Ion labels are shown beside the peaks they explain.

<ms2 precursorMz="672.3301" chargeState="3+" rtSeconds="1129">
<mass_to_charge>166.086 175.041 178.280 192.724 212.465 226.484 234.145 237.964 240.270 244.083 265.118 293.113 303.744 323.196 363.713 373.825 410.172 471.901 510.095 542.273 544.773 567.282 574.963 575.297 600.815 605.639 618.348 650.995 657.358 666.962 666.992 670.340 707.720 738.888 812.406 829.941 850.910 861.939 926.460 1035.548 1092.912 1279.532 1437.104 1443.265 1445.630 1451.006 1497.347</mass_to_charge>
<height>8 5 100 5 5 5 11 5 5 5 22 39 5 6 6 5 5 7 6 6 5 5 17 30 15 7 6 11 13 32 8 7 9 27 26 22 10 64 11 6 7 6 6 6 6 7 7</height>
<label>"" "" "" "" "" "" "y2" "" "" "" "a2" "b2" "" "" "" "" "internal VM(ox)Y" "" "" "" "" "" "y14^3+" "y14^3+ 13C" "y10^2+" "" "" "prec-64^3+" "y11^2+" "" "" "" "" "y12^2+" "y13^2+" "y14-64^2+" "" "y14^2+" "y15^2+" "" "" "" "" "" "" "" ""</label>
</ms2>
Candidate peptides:
#1 YEVM(ox)YIIRPNIDEESK: 90%
Modified residues: oxidation on M4
Formula: C89H139N21O30S
Share of listed intensity explained: 49%
Cleavages seen: 7 of 15
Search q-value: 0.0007
Protein: Small ribosomal subunit protein bS6 (rpsF, P21468)
Species: Bacillus subtilis

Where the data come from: Organism(s): Bacillus subtilis subsp. subtilis str. 168. The sample: strain: 168; material: cells, soluble proteome; treatment: in-cell crosslinking with DSSO; extract: crosslinked peptides enriched by cation exchange and size exclusion chromatography. The enzyme used for digestion was trypsin. Source instrument: Orbitrap Fusion Lumos.